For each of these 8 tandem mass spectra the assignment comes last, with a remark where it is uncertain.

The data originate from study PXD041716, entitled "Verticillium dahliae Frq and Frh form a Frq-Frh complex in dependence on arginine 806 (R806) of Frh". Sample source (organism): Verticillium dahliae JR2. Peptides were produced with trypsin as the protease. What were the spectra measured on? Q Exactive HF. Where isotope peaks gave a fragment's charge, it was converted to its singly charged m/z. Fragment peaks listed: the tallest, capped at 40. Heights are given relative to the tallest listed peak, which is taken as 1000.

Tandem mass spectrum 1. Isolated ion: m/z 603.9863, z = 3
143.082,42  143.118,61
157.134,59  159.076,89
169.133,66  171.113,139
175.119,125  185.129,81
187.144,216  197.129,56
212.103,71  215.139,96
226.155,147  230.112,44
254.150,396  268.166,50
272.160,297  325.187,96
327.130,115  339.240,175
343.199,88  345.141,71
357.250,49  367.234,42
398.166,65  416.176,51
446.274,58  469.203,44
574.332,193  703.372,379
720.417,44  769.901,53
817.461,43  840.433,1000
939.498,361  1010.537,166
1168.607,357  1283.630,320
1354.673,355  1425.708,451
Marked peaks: y1 at 175.119; y4 at 446.274; y5 at 574.332; y6 at 703.372; y7 at 840.433; y8 at 939.498; y9 at 1010.537; y11 at 1168.607; y12 at 1283.630; y13 at 1354.673; y14 at 1425.708; y15++ at 769.901; b2 at 171.113; b3 at 272.160; b3-H2O at 254.150; b4-H2O at 367.234; a2 at 143.118; AA internal at 143.082; LA-CO internal at 157.134; GT internal at 159.076; LA internal at 185.129; TL-CO internal at 187.144; TL-H2O internal at 197.129; GTA-H2O internal at 212.103; TL internal at 215.139; GTA internal at 230.112; EQS-H2O internal at 327.130; GTLA internal at 343.199; EQS internal at 345.141; EQSA internal at 416.176
Peptide: LGTLAADGTAVHEQSALR
Match probability: 99%
Mass error: -0.6 ppm
Matched intensity: 88%
Specificity: one end was not made by the enzyme
Residues whose order the peaks leave open: L1-G2, G8-T9, S15-L17

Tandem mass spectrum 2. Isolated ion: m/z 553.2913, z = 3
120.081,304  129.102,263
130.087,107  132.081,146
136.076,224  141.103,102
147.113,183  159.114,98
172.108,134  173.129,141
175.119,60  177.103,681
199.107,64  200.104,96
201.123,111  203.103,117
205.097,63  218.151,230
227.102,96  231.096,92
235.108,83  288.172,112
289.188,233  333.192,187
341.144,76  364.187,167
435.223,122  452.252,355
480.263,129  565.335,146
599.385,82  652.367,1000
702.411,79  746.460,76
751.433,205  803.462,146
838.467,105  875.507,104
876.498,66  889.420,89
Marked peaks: y1 at 147.113; y2 at 218.151; y3 at 289.188; y4 at 452.252; y5 at 565.335; y6 at 652.367; y7 at 751.433; y8 at 838.467; b1 at 205.097; b2 at 333.192; b3 at 480.263; y1-H2O at 129.102; y1-NH3 at 130.087; y2-NH3 at 201.123; y4-NH3 at 435.223; b7-H2O at 889.420; a1 at 177.103; PE-CO internal at 199.107; PE internal at 227.102; YA internal at 235.108; PEN internal at 341.144; SLY internal at 364.187; imm F at 120.081; imm Y at 136.076
Peptide: [+57.0215]-FKFPENSVSLYAAK
Match probability: 85%
Other contenders: anything else (15%)
Mass error: +0.5 ppm
Matched intensity: 76%
Residues whose order the peaks leave open: P4-N6

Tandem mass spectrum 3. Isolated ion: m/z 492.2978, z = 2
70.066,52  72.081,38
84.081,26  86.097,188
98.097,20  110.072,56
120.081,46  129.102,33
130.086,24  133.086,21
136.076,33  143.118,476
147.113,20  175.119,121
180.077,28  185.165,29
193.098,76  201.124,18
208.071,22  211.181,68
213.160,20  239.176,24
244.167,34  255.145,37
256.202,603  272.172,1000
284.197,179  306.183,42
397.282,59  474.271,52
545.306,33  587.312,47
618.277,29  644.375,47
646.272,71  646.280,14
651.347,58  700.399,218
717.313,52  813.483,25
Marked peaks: y1 at 175.119; y2 at 272.172; y5 at 587.312; y6 at 700.399; y7 at 813.483; b2 at 284.197; b3 at 397.282; y2-NH3 at 255.145; a1 at 143.118; a2 at 256.202; IV-CO internal at 185.165; VT internal at 201.124; IV internal at 213.160; imm P at 70.066; imm V at 72.081; imm L/I at 86.097
Peptide: [+57.0215]-LIIVTDPR
Match probability: 90%
Mass error: -0.1 ppm
Matched intensity: 77%
Residues whose order the peaks leave open: V4-D6

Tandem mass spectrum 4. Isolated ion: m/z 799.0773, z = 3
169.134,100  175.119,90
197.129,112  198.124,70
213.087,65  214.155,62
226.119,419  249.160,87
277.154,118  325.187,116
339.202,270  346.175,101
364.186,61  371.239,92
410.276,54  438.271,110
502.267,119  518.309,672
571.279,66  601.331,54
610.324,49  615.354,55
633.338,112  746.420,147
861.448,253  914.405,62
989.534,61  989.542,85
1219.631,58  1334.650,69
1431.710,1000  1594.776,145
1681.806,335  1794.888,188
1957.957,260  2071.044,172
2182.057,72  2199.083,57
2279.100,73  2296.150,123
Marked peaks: y1 at 175.119; y3 at 371.239; y4 at 518.309; y5 at 633.338; y6 at 746.420; y7 at 861.448; y8 at 989.542; y10 at 1219.631; y10++ at 610.324; y11 at 1334.650; y12 at 1431.710; y13 at 1594.776; y14 at 1681.806; y15 at 1794.888; y16 at 1957.957; y17 at 2071.044; y18 at 2199.083; y19 at 2296.150; b2 at 197.129; b3 at 325.187; b4 at 438.271; b5 at 601.331; y18-NH3 at 2182.057; a2 at 169.134; a4 at 410.276; PQ-CO internal at 198.124; PD internal at 213.087; PQ internal at 226.119; LY-CO internal at 249.160; LY internal at 277.154; PQL internal at 339.202; YLS-H2O internal at 346.175; YLS internal at 364.186; PQLY internal at 502.267; PQLYL internal at 615.354
Peptide: VPQLYLSYPDTEKDIDFPVR
Match probability: 99%
Mass error: -0.3 ppm
Matched intensity: 95%
Specificity: one end was not made by the enzyme
Residues whose order the peaks leave open: T11-E12, P18-V19

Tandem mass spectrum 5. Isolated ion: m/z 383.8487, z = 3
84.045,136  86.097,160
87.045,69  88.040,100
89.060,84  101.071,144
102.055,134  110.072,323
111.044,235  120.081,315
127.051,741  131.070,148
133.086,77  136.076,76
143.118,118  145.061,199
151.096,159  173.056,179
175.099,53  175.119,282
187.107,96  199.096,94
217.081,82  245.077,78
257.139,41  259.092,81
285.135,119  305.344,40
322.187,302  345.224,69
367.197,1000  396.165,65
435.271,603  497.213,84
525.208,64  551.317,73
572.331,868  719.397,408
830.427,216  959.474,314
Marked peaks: y1 at 175.119; y2 at 322.187; y3 at 435.271; y4 at 572.331; y5 at 719.397; b2 at 173.056; y6-H2O at 830.427; y7-H2O at 959.474; a2 at 145.061; DE-CO internal at 217.081; DE internal at 245.077; FH-CO internal at 257.139; EE internal at 259.092; FH internal at 285.135; imm E-H2O at 84.045; imm L/I at 86.097; imm D at 88.040; imm E at 102.055; imm H at 110.072; imm F at 120.081
Peptide: GDEEFHLFR
Match probability: 99%
Mass error: -0.7 ppm
Matched intensity: 59%
Specificity: one end was not made by the enzyme
Residues whose order the peaks leave open: G1-D2

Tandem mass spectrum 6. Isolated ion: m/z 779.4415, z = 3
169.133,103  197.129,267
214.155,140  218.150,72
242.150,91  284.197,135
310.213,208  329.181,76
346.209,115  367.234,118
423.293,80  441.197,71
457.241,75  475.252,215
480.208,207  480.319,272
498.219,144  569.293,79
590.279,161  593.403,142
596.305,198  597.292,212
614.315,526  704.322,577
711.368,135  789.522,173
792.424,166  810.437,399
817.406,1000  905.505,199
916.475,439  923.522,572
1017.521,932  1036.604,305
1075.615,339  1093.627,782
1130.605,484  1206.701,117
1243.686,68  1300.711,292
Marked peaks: y2 at 218.150; y3 at 346.209; y4 at 475.252; y5 at 590.279; y6 at 704.322; y7 at 817.406; y8 at 916.475; y9 at 1017.521; y10 at 1130.605; y11 at 1243.686; y12 at 1300.711; b2 at 242.150; b6 at 614.315; b7 at 711.368; b8 at 810.437; b9 at 923.522; b10 at 1036.604; b11 at 1093.627; b12 at 1206.701; y4-H2O at 457.241; b4-NH3 at 441.197; b5-NH3 at 498.219; b6-H2O at 596.305; b6-NH3 at 597.292; b8-H2O at 792.424; b9-H2O at 905.505; b11-H2O at 1075.615; a2 at 214.155; a3 at 329.181; VP-CO internal at 169.133; VP internal at 197.129; ILG internal at 284.197; PVI internal at 310.213; PVILG internal at 480.319; PVILGI internal at 593.403
Peptide: QLDTGVPVILGILTVLNDEQAK
Match probability: 99%
Mass error: +1.2 ppm
Matched intensity: 94%
Specificity: one end was not made by the enzyme
Residues whose order the peaks leave open: Q1-L2, D3-V6, A21-K22

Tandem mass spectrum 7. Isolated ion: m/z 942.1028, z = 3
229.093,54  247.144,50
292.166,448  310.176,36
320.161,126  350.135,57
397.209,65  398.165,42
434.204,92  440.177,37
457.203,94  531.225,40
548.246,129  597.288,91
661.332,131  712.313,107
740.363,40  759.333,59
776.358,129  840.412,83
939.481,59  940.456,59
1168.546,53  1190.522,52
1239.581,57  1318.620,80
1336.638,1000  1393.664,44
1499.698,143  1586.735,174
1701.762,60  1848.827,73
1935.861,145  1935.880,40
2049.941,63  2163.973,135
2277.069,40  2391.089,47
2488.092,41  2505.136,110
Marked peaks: y2 at 310.176; y3 at 397.209; y5 at 597.288; y6 at 712.313; y7 at 840.412; y8 at 939.481; y10 at 1168.546; y11 at 1239.581; y12 at 1336.638; y13 at 1499.698; y14 at 1586.735; y15 at 1701.762; y16 at 1848.827; y17 at 1935.861; y19 at 2163.973; y20 at 2277.069; y21 at 2391.089; y22 at 2505.136; b2 at 320.161; b3 at 434.204; b4 at 548.246; b5 at 661.332; b6 at 776.358; y12-H2O at 1318.620; b4-NH3 at 531.225; b6-NH3 at 759.333; a2 at 292.166; NN internal at 229.093; SFD internal at 350.135; PAND internal at 398.165; NNLD internal at 457.203
Peptide: [+57.0215]-VYNNLDISFDSYPANDVKDAESYK
Match probability: 70%
Other contenders: anything else (30%)

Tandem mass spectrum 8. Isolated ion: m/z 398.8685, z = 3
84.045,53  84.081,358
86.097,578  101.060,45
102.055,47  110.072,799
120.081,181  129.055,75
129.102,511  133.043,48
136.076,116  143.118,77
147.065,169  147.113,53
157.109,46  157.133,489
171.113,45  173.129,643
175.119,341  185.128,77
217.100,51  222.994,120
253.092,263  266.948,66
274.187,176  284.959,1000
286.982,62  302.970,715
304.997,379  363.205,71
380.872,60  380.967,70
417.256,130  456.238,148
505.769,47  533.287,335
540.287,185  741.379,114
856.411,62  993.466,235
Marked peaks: y1 at 175.119; y2 at 274.187; y4 at 533.287; y6 at 741.379; y7 at 856.411; y8 at 993.466; y1-H2O at 157.109; a2 at 173.129; imm L/I at 86.097; imm H at 110.072; imm C(cam) at 133.043
Peptide: SLHDAHC[+57.0215]VVR picked at isotope +1
Match probability: 99%
Matched intensity: 37%
Residues whose order the peaks leave open: S1-L2, A5-H6, C7-V8